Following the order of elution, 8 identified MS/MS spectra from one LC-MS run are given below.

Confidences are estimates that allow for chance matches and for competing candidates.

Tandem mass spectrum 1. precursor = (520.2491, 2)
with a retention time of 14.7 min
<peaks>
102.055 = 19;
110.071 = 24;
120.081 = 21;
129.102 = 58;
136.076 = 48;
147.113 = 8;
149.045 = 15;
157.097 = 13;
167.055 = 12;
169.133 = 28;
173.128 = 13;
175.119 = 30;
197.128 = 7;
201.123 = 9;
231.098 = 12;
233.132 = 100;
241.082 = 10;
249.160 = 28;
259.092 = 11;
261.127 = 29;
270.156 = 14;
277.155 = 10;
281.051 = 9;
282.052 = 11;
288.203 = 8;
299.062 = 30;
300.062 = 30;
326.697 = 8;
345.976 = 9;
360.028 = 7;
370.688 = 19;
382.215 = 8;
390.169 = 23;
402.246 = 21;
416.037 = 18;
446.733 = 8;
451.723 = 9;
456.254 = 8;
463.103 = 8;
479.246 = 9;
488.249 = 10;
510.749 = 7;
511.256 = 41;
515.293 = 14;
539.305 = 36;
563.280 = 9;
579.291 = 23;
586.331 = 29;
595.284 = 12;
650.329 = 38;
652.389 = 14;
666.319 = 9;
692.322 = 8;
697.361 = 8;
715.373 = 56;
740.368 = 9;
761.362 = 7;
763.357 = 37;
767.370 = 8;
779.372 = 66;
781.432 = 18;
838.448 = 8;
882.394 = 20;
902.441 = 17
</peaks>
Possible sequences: {"M(+15.99)IEAGTVM(+15.99)R": 0.99}
Calculated monoisotopic mass: 1038.4838 Da | Matched intensity: 36% | Precursor neutral mass: 1038.484 Da | Order not fixed by the main ion series: G5-M8
Fragment ions:
<peaks>
102.055 = 19 immonium E;
110.071 = 24 unknown;
120.081 = 21 unknown;
129.102 = 58 unknown;
136.076 = 48 unknown;
147.113 = 8 unknown;
149.045 = 15 unknown;
157.097 = 13 unknown;
167.055 = 12 unknown;
169.133 = 28 unknown;
173.128 = 13 unknown;
175.119 = 30 y1+;
197.128 = 7 b2-CH4SO+;
201.123 = 9 unknown;
231.098 = 12 unknown;
233.132 = 100 a2+;
241.082 = 10 unknown;
249.160 = 28 unknown;
259.092 = 11 unknown;
261.127 = 29 b2+;
270.156 = 14 unknown;
277.155 = 10 unknown;
281.051 = 9 unknown;
282.052 = 11 unknown;
288.203 = 8 unknown;
299.062 = 30 unknown;
300.062 = 30 unknown;
326.697 = 8 unknown;
345.976 = 9 unknown;
360.028 = 7 unknown;
370.688 = 19 unknown;
382.215 = 8 unknown;
390.169 = 23 b3+;
402.246 = 21 unknown;
416.037 = 18 unknown;
446.733 = 8 y8++;
451.723 = 9 unknown;
456.254 = 8 unknown;
463.103 = 8 unknown;
479.246 = 9 unknown;
488.249 = 10 p-CH4SO++;
510.749 = 7 unknown;
511.256 = 41 unknown;
515.293 = 14 y5-CH4SO+;
539.305 = 36 unknown;
563.280 = 9 unknown;
579.291 = 23 y5+;
586.331 = 29 y6-CH4SO+;
595.284 = 12 unknown;
650.329 = 38 y6+;
652.389 = 14 unknown;
666.319 = 9 unknown;
692.322 = 8 unknown;
697.361 = 8 unknown;
715.373 = 56 y7-CH4SO+;
740.368 = 9 unknown;
761.362 = 7 y7-H2O+;
763.357 = 37 unknown;
767.370 = 8 unknown;
779.372 = 66 y7+;
781.432 = 18 unknown;
838.448 = 8 unknown;
882.394 = 20 unknown;
902.441 = 17 unknown
</peaks>

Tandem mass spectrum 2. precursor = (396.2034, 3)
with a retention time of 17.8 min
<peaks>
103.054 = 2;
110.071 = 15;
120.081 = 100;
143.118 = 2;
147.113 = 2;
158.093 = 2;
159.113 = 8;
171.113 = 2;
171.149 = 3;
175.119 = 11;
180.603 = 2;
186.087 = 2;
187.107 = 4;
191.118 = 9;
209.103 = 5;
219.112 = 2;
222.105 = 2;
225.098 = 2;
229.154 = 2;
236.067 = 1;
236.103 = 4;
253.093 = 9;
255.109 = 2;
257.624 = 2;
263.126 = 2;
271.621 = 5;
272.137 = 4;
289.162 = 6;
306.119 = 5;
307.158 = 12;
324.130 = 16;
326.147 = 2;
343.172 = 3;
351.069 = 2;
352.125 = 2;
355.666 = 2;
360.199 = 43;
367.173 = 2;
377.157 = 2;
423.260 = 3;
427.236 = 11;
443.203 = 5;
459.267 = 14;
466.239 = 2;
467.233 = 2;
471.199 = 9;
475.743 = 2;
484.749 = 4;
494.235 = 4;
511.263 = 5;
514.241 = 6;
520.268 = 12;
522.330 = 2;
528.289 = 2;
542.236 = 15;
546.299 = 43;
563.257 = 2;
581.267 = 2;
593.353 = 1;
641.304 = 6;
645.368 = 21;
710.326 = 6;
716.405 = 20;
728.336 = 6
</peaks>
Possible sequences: {"FADHAVSVANR": 0.99}
Calculated monoisotopic mass: 1185.5891 Da | Matched intensity: 88% | Organism: Streptomyces albidoflavus | Precursor neutral mass: 1185.588 Da | Order not fixed by the main ion series: none
Fragment ions:
<peaks>
103.054 = 2 unknown;
110.071 = 15 immonium H;
120.081 = 100 immonium F;
143.118 = 2 internal AV-CO;
147.113 = 2 unknown;
158.093 = 2 y1-NH3+;
159.113 = 8 internal VS-CO;
171.113 = 2 internal AV;
171.149 = 3 unknown;
175.119 = 11 y1+;
180.603 = 2 y3++;
186.087 = 2 internal AN;
187.107 = 4 internal VS;
191.118 = 9 a2+;
209.103 = 5 internal HA;
219.112 = 2 b2+;
222.105 = 2 unknown;
225.098 = 2 internal DH-CO;
229.154 = 2 unknown;
236.067 = 1 unknown;
236.103 = 4 b4++;
253.093 = 9 internal DH;
255.109 = 2 unknown;
257.624 = 2 unknown;
263.126 = 2 unknown;
271.621 = 5 b5++;
272.137 = 4 y2-NH3+;
289.162 = 6 y2+;
306.119 = 5 unknown;
307.158 = 12 unknown;
324.130 = 16 internal ADH;
326.147 = 2 unknown;
343.172 = 3 y3-NH3+;
351.069 = 2 unknown;
352.125 = 2 unknown;
355.666 = 2 b7-H2O++;
360.199 = 43 y3+;
367.173 = 2 unknown;
377.157 = 2 unknown;
423.260 = 3 unknown;
427.236 = 11 y8++;
443.203 = 5 a4+;
459.267 = 14 y4+;
466.239 = 2 unknown;
467.233 = 2 unknown;
471.199 = 9 b4+;
475.743 = 2 y9-H2O++;
484.749 = 4 y9++;
494.235 = 4 unknown;
511.263 = 5 y10-H2O++;
514.241 = 6 a5+;
520.268 = 12 y10++;
522.330 = 2 unknown;
528.289 = 2 y5-H2O+;
542.236 = 15 b5+;
546.299 = 43 y5+;
563.257 = 2 unknown;
581.267 = 2 unknown;
593.353 = 1 unknown;
641.304 = 6 b6+;
645.368 = 21 y6+;
710.326 = 6 b7-H2O+;
716.405 = 20 y7+;
728.336 = 6 b7+
</peaks>

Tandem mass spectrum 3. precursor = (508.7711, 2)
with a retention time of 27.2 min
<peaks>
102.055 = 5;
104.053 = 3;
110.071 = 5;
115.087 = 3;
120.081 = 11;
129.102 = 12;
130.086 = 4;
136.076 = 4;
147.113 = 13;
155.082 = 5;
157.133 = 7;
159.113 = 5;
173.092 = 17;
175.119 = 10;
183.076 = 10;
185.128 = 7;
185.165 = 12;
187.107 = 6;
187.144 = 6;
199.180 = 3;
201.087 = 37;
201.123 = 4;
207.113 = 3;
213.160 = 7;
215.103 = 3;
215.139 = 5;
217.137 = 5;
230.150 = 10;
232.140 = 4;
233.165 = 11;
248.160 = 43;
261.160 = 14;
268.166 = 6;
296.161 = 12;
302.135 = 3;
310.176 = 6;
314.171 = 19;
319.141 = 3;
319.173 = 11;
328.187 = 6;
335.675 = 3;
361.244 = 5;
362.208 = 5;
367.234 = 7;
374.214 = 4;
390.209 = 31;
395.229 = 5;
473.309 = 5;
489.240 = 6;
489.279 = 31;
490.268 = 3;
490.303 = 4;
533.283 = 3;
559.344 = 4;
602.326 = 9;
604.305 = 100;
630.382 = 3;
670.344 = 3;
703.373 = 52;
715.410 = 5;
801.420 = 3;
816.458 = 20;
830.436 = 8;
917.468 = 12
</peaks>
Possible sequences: {"EALVDVASGR": 0.99}
Calculated monoisotopic mass: 1015.5298 Da | Matched intensity: 60% | Precursor neutral mass: 1015.528 Da | Order not fixed by the main ion series: E1-A2
Fragment ions:
<peaks>
102.055 = 5 a1+;
104.053 = 3 unknown;
110.071 = 5 unknown;
115.087 = 3 unknown;
120.081 = 11 unknown;
129.102 = 12 unknown;
130.086 = 4 unknown;
136.076 = 4 unknown;
147.113 = 13 unknown;
155.082 = 5 unknown;
157.133 = 7 internal AL-CO;
159.113 = 5 unknown;
173.092 = 17 a2+;
175.119 = 10 y1+;
183.076 = 10 b2-H2O+;
185.128 = 7 internal AL;
185.165 = 12 internal LV-CO;
187.107 = 6 internal VD-CO;
187.144 = 6 unknown;
199.180 = 3 unknown;
201.087 = 37 b2+;
201.123 = 4 unknown;
207.113 = 3 unknown;
213.160 = 7 internal LV;
215.103 = 3 internal VD;
215.139 = 5 unknown;
217.137 = 5 unknown;
230.150 = 10 unknown;
232.140 = 4 y2+;
233.165 = 11 unknown;
248.160 = 43 unknown;
261.160 = 14 unknown;
268.166 = 6 unknown;
296.161 = 12 b3-H2O+;
302.135 = 3 unknown;
310.176 = 6 unknown;
314.171 = 19 b3+;
319.141 = 3 unknown;
319.173 = 11 y3+;
328.187 = 6 internal LVD;
335.675 = 3 unknown;
361.244 = 5 unknown;
362.208 = 5 unknown;
367.234 = 7 unknown;
374.214 = 4 unknown;
390.209 = 31 y4+;
395.229 = 5 b4-H2O+;
473.309 = 5 unknown;
489.240 = 6 unknown;
489.279 = 31 y5+;
490.268 = 3 unknown;
490.303 = 4 unknown;
533.283 = 3 unknown;
559.344 = 4 unknown;
602.326 = 9 unknown;
604.305 = 100 y6+;
630.382 = 3 unknown;
670.344 = 3 unknown;
703.373 = 52 y7+;
715.410 = 5 unknown;
801.420 = 3 unknown;
816.458 = 20 y8+;
830.436 = 8 unknown;
917.468 = 12 unknown
</peaks>

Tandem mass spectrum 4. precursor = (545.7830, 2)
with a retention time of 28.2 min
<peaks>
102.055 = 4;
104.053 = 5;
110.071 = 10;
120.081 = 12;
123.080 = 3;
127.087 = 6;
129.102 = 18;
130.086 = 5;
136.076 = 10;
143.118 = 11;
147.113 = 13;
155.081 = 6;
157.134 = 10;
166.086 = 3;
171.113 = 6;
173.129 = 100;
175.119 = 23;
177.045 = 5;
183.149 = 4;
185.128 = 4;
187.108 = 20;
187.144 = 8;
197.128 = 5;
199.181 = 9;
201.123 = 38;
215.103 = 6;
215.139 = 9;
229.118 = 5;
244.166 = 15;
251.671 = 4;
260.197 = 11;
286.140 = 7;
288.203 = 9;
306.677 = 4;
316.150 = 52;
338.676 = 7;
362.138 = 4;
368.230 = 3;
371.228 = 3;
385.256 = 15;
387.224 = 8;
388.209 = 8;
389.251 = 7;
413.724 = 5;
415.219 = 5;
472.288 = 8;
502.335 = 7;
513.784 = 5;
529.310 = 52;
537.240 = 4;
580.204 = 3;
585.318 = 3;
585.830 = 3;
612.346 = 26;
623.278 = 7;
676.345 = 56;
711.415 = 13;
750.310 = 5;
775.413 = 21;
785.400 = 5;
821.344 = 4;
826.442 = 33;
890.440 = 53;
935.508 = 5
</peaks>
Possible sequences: {"SLDVM(+15.99)GSPIR": 0.99}
Calculated monoisotopic mass: 1089.5488 Da | Matched intensity: 69% | Precursor neutral mass: 1089.551 Da | Order not fixed by the main ion series: S1-L2
Fragment ions:
<peaks>
102.055 = 4 unknown;
104.053 = 5 immonium M;
110.071 = 10 unknown;
120.081 = 12 unknown;
123.080 = 3 unknown;
127.087 = 6 unknown;
129.102 = 18 unknown;
130.086 = 5 unknown;
136.076 = 10 unknown;
143.118 = 11 unknown;
147.113 = 13 unknown;
155.081 = 6 unknown;
157.134 = 10 unknown;
166.086 = 3 unknown;
171.113 = 6 unknown;
173.129 = 100 a2+;
175.119 = 23 y1+;
177.045 = 5 unknown;
183.149 = 4 unknown;
185.128 = 4 unknown;
187.108 = 20 internal DV-CO;
187.144 = 8 unknown;
197.128 = 5 unknown;
199.181 = 9 unknown;
201.123 = 38 b2+;
215.103 = 6 internal DV;
215.139 = 9 unknown;
229.118 = 5 internal LD;
244.166 = 15 unknown;
251.671 = 4 unknown;
260.197 = 11 unknown;
286.140 = 7 unknown;
288.203 = 9 y2+;
306.677 = 4 y6-CH4SO++;
316.150 = 52 b3+;
338.676 = 7 y6++;
362.138 = 4 internal DVM(+15.99);
368.230 = 3 y3-NH3+;
371.228 = 3 unknown;
385.256 = 15 y3+;
387.224 = 8 a4+;
388.209 = 8 y7++;
389.251 = 7 unknown;
413.724 = 5 unknown;
415.219 = 5 b4+;
472.288 = 8 y4+;
502.335 = 7 unknown;
513.784 = 5 p-CH4SO++;
529.310 = 52 y5+;
537.240 = 4 unknown;
580.204 = 3 unknown;
585.318 = 3 unknown;
585.830 = 3 unknown;
612.346 = 26 y6-CH4SO+;
623.278 = 7 unknown;
676.345 = 56 y6+;
711.415 = 13 y7-CH4SO+;
750.310 = 5 unknown;
775.413 = 21 y7+;
785.400 = 5 unknown;
821.344 = 4 unknown;
826.442 = 33 y8-CH4SO+;
890.440 = 53 y8+;
935.508 = 5 unknown
</peaks>

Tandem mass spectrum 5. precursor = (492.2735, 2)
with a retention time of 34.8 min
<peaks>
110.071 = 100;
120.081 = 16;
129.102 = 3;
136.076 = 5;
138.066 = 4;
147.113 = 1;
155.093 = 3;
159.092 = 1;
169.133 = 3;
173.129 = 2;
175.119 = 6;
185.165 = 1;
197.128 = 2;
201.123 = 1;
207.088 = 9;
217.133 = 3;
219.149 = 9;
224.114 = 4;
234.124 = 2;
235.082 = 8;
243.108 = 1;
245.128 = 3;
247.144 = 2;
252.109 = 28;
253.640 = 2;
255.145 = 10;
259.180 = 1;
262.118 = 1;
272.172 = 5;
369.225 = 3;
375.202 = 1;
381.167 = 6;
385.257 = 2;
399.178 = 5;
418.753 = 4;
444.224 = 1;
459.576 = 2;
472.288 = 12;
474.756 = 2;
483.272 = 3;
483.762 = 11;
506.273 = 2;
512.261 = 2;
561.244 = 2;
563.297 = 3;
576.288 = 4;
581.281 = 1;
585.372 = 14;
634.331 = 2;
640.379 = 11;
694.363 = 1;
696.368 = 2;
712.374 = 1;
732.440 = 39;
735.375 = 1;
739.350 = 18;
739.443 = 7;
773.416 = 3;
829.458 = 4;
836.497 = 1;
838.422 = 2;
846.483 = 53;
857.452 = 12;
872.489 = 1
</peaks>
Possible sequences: {"HNFVTLPR": 0.99}
Calculated monoisotopic mass: 982.5348 Da | Matched intensity: 70% | Precursor neutral mass: 982.532 Da | Order not fixed by the main ion series: V4-T5
Fragment ions:
<peaks>
110.071 = 100 immonium H;
120.081 = 16 immonium F;
129.102 = 3 unknown;
136.076 = 5 unknown;
138.066 = 4 unknown;
147.113 = 1 unknown;
155.093 = 3 unknown;
159.092 = 1 unknown;
169.133 = 3 unknown;
173.129 = 2 internal VT-CO;
175.119 = 6 y1+;
185.165 = 1 unknown;
197.128 = 2 unknown;
201.123 = 1 internal VT;
207.088 = 9 unknown;
217.133 = 3 unknown;
219.149 = 9 internal FV-CO;
224.114 = 4 a2+;
234.124 = 2 internal NF-CO;
235.082 = 8 b2-NH3+;
243.108 = 1 unknown;
245.128 = 3 unknown;
247.144 = 2 internal FV;
252.109 = 28 b2+;
253.640 = 2 unknown;
255.145 = 10 y2-NH3+;
259.180 = 1 unknown;
262.118 = 1 internal NF;
272.172 = 5 y2+;
369.225 = 3 unknown;
375.202 = 1 unknown;
381.167 = 6 b3-H2O+;
385.257 = 2 y3+;
399.178 = 5 b3+;
418.753 = 4 unknown;
444.224 = 1 unknown;
459.576 = 2 unknown;
472.288 = 12 unknown;
474.756 = 2 unknown;
483.272 = 3 p-H2O++;
483.762 = 11 p-NH3++;
506.273 = 2 unknown;
512.261 = 2 unknown;
561.244 = 2 unknown;
563.297 = 3 unknown;
576.288 = 4 unknown;
581.281 = 1 b5-H2O+;
585.372 = 14 y5+;
634.331 = 2 unknown;
640.379 = 11 unknown;
694.363 = 1 b6-H2O+;
696.368 = 2 unknown;
712.374 = 1 b6+;
732.440 = 39 y6+;
735.375 = 1 unknown;
739.350 = 18 unknown;
739.443 = 7 unknown;
773.416 = 3 unknown;
829.458 = 4 y7-NH3+;
836.497 = 1 unknown;
838.422 = 2 unknown;
846.483 = 53 y7+;
857.452 = 12 unknown;
872.489 = 1 unknown
</peaks>
Looks chimeric with: NQYYGITAGPAYR (3+), giving b2+ 243.108, y4+ 506.273, y5+ 563.297, y6+ 634.331, y7+ 735.375

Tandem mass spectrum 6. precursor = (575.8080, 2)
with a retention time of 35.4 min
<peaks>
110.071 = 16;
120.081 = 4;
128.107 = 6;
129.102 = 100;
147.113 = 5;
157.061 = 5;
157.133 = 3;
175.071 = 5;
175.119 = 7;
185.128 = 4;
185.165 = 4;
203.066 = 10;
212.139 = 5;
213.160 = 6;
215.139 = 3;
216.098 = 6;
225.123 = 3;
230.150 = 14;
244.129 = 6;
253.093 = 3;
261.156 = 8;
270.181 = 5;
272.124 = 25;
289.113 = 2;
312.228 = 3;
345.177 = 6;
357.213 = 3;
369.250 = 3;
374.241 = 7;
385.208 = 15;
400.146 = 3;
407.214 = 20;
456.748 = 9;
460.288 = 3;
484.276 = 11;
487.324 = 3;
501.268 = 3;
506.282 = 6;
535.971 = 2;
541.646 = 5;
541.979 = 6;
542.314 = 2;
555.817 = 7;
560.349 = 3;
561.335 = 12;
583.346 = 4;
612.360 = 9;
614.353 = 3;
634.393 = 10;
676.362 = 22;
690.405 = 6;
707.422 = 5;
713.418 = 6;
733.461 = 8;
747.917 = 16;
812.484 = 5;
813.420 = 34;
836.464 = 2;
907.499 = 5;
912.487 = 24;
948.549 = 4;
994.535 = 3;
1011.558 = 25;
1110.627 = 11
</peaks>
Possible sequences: {"SDSQVFILNK": 0.90}
Calculated monoisotopic mass: 1149.6030 Da | Matched intensity: 30% | Precursor neutral mass: 1149.601 Da | Order not fixed by the main ion series: S1-D2, S3-Q4
Fragment ions:
<peaks>
110.071 = 16 unknown;
120.081 = 4 immonium F;
128.107 = 6 unknown;
129.102 = 100 y1-H2O+;
147.113 = 5 y1+;
157.061 = 5 unknown;
157.133 = 3 unknown;
175.071 = 5 a2+;
175.119 = 7 unknown;
185.128 = 4 unknown;
185.165 = 4 unknown;
203.066 = 10 b2+;
212.139 = 5 unknown;
213.160 = 6 unknown;
215.139 = 3 unknown;
216.098 = 6 unknown;
225.123 = 3 unknown;
230.150 = 14 unknown;
244.129 = 6 y2-NH3+;
253.093 = 3 unknown;
261.156 = 8 y2+;
270.181 = 5 unknown;
272.124 = 25 unknown;
289.113 = 2 unknown;
312.228 = 3 unknown;
345.177 = 6 unknown;
357.213 = 3 y3-NH3+;
369.250 = 3 unknown;
374.241 = 7 y3+;
385.208 = 15 unknown;
400.146 = 3 b4-H2O+;
407.214 = 20 unknown;
456.748 = 9 unknown;
460.288 = 3 unknown;
484.276 = 11 unknown;
487.324 = 3 y4+;
501.268 = 3 unknown;
506.282 = 6 unknown;
535.971 = 2 unknown;
541.646 = 5 unknown;
541.979 = 6 unknown;
542.314 = 2 unknown;
555.817 = 7 unknown;
560.349 = 3 unknown;
561.335 = 12 unknown;
583.346 = 4 unknown;
612.360 = 9 unknown;
614.353 = 3 unknown;
634.393 = 10 y5+;
676.362 = 22 unknown;
690.405 = 6 unknown;
707.422 = 5 unknown;
713.418 = 6 unknown;
733.461 = 8 y6+;
747.917 = 16 unknown;
812.484 = 5 unknown;
813.420 = 34 unknown;
836.464 = 2 unknown;
907.499 = 5 unknown;
912.487 = 24 unknown;
948.549 = 4 y8+;
994.535 = 3 unknown;
1011.558 = 25 unknown;
1110.627 = 11 unknown
</peaks>
Looks chimeric with: TKDGVLVVVHDTTLAR (3+), giving y1+ 175.119, b2+ 230.150, b3+ 345.177, y4+ 460.288, b5+ 501.268, y5+ 561.335, b6+ 614.353, y6+ 676.362, b7+ 713.418, b8+ 812.484, y7+ 813.420, y8+ 912.487, y9+ 1011.558, y10+ 1110.627

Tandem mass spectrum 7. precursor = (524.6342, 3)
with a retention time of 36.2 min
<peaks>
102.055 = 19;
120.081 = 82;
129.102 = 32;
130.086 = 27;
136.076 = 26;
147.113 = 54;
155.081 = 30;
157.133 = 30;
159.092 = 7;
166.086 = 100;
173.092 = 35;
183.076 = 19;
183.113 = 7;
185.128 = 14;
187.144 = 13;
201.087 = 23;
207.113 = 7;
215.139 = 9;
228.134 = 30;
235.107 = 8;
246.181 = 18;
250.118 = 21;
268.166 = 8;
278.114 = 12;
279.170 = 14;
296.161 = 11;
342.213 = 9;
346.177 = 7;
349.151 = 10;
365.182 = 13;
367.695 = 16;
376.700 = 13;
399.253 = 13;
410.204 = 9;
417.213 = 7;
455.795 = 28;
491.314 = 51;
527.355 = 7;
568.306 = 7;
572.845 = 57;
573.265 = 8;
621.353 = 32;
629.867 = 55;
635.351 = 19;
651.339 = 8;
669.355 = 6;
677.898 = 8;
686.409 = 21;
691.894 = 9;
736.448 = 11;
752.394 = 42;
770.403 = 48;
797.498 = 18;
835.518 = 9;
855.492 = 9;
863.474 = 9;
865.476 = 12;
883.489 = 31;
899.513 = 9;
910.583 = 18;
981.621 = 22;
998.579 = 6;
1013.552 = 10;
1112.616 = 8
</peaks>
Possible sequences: {"EALNYAINRPALVK": 0.99}
Calculated monoisotopic mass: 1570.8831 Da | Matched intensity: 56% | Precursor neutral mass: 1570.881 Da | Order not fixed by the main ion series: E1-A2, N8-R9, P10-L12
Fragment ions:
<peaks>
102.055 = 19 a1+;
120.081 = 82 unknown;
129.102 = 32 y1-H2O+;
130.086 = 27 y1-NH3+;
136.076 = 26 immonium Y;
147.113 = 54 y1+;
155.081 = 30 unknown;
157.133 = 30 internal AL-CO;
159.092 = 7 unknown;
166.086 = 100 unknown;
173.092 = 35 a2+;
183.076 = 19 b2-H2O+;
183.113 = 7 unknown;
185.128 = 14 internal AL;
187.144 = 13 unknown;
201.087 = 23 b2+;
207.113 = 7 internal YA-CO;
215.139 = 9 unknown;
228.134 = 30 internal LN;
235.107 = 8 internal YA;
246.181 = 18 y2+;
250.118 = 21 internal NY-CO;
268.166 = 8 unknown;
278.114 = 12 internal NY;
279.170 = 14 unknown;
296.161 = 11 b3-H2O+;
342.213 = 9 unknown;
346.177 = 7 unknown;
349.151 = 10 internal NYA;
365.182 = 13 unknown;
367.695 = 16 unknown;
376.700 = 13 unknown;
399.253 = 13 y7++;
410.204 = 9 b4-H2O+;
417.213 = 7 unknown;
455.795 = 28 y8++;
491.314 = 51 y9++;
527.355 = 7 y5+;
568.306 = 7 unknown;
572.845 = 57 y10++;
573.265 = 8 b5-H2O+;
621.353 = 32 y11-NH3++;
629.867 = 55 y11++;
635.351 = 19 unknown;
651.339 = 8 unknown;
669.355 = 6 unknown;
677.898 = 8 y12-NH3++;
686.409 = 21 y12++;
691.894 = 9 unknown;
736.448 = 11 unknown;
752.394 = 42 unknown;
770.403 = 48 unknown;
797.498 = 18 y7+;
835.518 = 9 unknown;
855.492 = 9 unknown;
863.474 = 9 unknown;
865.476 = 12 unknown;
883.489 = 31 unknown;
899.513 = 9 unknown;
910.583 = 18 y8+;
981.621 = 22 y9+;
998.579 = 6 unknown;
1013.552 = 10 unknown;
1112.616 = 8 unknown
</peaks>

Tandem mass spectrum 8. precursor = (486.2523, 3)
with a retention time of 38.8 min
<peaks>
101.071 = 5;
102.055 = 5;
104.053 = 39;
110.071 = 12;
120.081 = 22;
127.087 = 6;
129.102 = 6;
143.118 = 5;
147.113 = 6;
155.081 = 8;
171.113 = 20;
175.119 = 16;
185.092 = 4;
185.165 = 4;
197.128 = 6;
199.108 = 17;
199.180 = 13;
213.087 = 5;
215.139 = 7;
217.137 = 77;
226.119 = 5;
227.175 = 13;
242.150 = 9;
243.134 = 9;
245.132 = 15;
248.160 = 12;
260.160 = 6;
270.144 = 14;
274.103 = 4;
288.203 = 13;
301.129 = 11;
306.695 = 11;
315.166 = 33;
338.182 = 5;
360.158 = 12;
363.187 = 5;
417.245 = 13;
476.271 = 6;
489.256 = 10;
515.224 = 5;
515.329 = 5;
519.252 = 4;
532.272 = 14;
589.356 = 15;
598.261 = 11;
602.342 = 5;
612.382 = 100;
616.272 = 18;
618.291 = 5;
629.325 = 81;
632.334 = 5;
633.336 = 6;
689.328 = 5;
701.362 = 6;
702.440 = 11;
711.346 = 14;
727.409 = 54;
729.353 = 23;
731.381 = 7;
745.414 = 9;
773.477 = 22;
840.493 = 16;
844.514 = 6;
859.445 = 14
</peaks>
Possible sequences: {"HYVDTLVPDELR": 0.99}
Calculated monoisotopic mass: 1455.7358 Da | Matched intensity: 29% | Organism: Streptomyces albidoflavus | Precursor neutral mass: 1455.735 Da | Order not fixed by the main ion series: H1-Y2, V3-D4
Fragment ions:
<peaks>
101.071 = 5 unknown;
102.055 = 5 immonium E;
104.053 = 39 unknown;
110.071 = 12 immonium H;
120.081 = 22 unknown;
127.087 = 6 unknown;
129.102 = 6 unknown;
143.118 = 5 unknown;
147.113 = 6 unknown;
155.081 = 8 unknown;
171.113 = 20 unknown;
175.119 = 16 y1+;
185.092 = 4 unknown;
185.165 = 4 unknown;
197.128 = 6 unknown;
199.108 = 17 unknown;
199.180 = 13 unknown;
213.087 = 5 unknown;
215.139 = 7 unknown;
217.137 = 77 unknown;
226.119 = 5 unknown;
227.175 = 13 unknown;
242.150 = 9 unknown;
243.134 = 9 unknown;
245.132 = 15 unknown;
248.160 = 12 unknown;
260.160 = 6 unknown;
270.144 = 14 unknown;
274.103 = 4 unknown;
288.203 = 13 y2+;
301.129 = 11 b2+;
306.695 = 11 unknown;
315.166 = 33 y5++;
338.182 = 5 unknown;
360.158 = 12 unknown;
363.187 = 5 unknown;
417.245 = 13 y3+;
476.271 = 6 unknown;
489.256 = 10 unknown;
515.224 = 5 b4+;
515.329 = 5 unknown;
519.252 = 4 unknown;
532.272 = 14 y4+;
589.356 = 15 unknown;
598.261 = 11 b5-H2O+;
602.342 = 5 unknown;
612.382 = 100 unknown;
616.272 = 18 b5+;
618.291 = 5 unknown;
629.325 = 81 y5+;
632.334 = 5 unknown;
633.336 = 6 unknown;
689.328 = 5 unknown;
701.362 = 6 a6+;
702.440 = 11 unknown;
711.346 = 14 b6-H2O+;
727.409 = 54 unknown;
729.353 = 23 b6+;
731.381 = 7 unknown;
745.414 = 9 unknown;
773.477 = 22 unknown;
840.493 = 16 unknown;
844.514 = 6 unknown;
859.445 = 14 unknown
</peaks>
Looks chimeric with: MLDPNLLR (2+), giving b2+ 245.132, b3+ 360.158, y4+ 515.329, y5+ 612.382, y6+ 727.409, y7+ 840.493

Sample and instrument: For digestion, trypsin was used. Acquisition details: instrument Orbitrap Exploris 480, fragmentation HCD.